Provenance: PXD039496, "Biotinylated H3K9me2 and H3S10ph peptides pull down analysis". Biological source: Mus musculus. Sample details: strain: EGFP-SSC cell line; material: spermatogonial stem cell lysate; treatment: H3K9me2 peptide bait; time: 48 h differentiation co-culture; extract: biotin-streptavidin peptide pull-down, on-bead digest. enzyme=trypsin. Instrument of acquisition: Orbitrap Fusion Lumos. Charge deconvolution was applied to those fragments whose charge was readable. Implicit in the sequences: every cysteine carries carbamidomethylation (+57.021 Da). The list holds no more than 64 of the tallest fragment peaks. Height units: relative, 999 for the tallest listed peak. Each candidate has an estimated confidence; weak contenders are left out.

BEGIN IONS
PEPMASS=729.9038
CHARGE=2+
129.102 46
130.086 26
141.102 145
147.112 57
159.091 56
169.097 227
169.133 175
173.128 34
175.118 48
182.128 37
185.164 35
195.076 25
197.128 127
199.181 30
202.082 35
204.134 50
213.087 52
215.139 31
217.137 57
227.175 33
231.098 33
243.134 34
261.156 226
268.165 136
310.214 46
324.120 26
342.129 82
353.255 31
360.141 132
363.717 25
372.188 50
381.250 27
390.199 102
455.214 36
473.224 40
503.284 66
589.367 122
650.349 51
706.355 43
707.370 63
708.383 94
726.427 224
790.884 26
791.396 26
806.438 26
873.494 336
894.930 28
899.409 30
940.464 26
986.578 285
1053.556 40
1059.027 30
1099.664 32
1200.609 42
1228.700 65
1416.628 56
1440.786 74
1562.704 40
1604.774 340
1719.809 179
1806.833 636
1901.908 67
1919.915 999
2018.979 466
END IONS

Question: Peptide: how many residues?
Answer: Residues: 12.

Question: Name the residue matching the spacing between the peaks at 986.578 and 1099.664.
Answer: Spacing 113.086 -> leucine or isoleucine (L/I), residue mass 113.084.

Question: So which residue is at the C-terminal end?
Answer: Residue: arginine (R).

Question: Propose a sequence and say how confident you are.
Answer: ETEILFHSTLLR, 0.99

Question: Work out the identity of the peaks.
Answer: y1 at 175.12, b2-H2O at 213.09, b2 at 231.10, b3-H2O at 342.13, b3 at 360.14, y6 2+ at 363.72, b4-H2O at 455.21, b4 at 473.22, int EILF at 503.28, y5 at 589.37, y6 at 726.43, y7 at 873.49, y8 at 986.58, y9 at 1099.66, y10 at 1228.70

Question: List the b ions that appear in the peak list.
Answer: b2, b3 and b4.